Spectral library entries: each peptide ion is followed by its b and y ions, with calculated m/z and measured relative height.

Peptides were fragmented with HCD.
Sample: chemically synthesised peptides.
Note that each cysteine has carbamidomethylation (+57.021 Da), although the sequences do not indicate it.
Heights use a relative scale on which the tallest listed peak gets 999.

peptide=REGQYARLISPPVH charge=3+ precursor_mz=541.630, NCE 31
    156.077:999 y1
    255.145:10 y2
    352.198:20 y3
    431.220:30 b7(2+)
    449.251:40 y4
    487.762:10 b8(2+)
    536.283:80 y5
    544.304:40 b9(2+)
    587.820:310 b10(2+)
    684.873:70 b12(2+)
    734.407:879 b13(2+)

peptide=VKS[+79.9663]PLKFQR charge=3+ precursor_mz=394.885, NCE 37
    175.119:430 y1
    225.627:10 y3(2+)
    228.171:100 b2
    289.674:50 y4(2+)
    303.178:270 y2
    346.216:30 y5(2+)
    394.742:160 y6(2+)
    450.246:999 y3
    478.242:30 y7(2+)
    578.341:889 y4
    691.425:300 y5
    788.478:619 y6

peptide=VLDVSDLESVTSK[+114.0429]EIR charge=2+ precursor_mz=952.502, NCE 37
    175.119:260 y1
    213.160:410 b2
    288.203:210 y2
    328.187:999 b3
    417.246:90 y3
    629.314:130 b6
    659.383:70 y4
    746.416:210 y5
    847.463:450 y6
    946.532:220 y7
    1033.564:829 y8
    1162.606:729 y9
    1275.690:360 y10
    1390.717:270 y11
    1477.749:519 y12
    1691.845:80 y14

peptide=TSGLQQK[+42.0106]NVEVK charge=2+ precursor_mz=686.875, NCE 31
    147.113:509 y1
    189.087:240 b2
    246.108:709 b3
    246.181:579 y2
    359.193:230 b4
    375.224:410 y3
    443.753:20 y7(2+)
    474.292:240 y4
    487.251:120 b5
    499.767:50 b9(2+)
    507.783:220 y8(2+)
    564.325:80 y9(2+)
    588.335:589 y5
    592.835:50 y10(2+)
    615.310:70 b6
    636.351:80 y11(2+)
    758.441:759 y6
    785.415:60 b7
    886.499:999 y7
    899.458:50 b8
    998.527:180 b9
    1014.558:919 y8
    1127.642:150 y9
    1184.663:400 y10
    1226.638:20 b11
    1271.695:40 y11

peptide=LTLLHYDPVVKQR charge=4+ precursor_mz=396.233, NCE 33
    175.119:160 y1
    215.139:240 b2
    216.140:50 y3(2+)
    265.674:80 y4(2+)
    303.178:200 y2
    315.208:40 y5(2+)
    328.223:10 b3
    363.735:779 y6(2+)
    381.209:190 y9(3+)
    418.903:70 y10(3+)
    421.248:40 y7(2+)
    431.272:539 y3
    456.598:10 y11(3+)
    490.281:30 y12(3+)
    502.780:100 y8(2+)
    530.341:999 y4
    571.309:300 y9(2+)
    627.851:70 y10(2+)
    629.409:200 y5
    726.462:470 y6
    841.489:170 y7
    856.456:20 b7
    1004.552:180 y8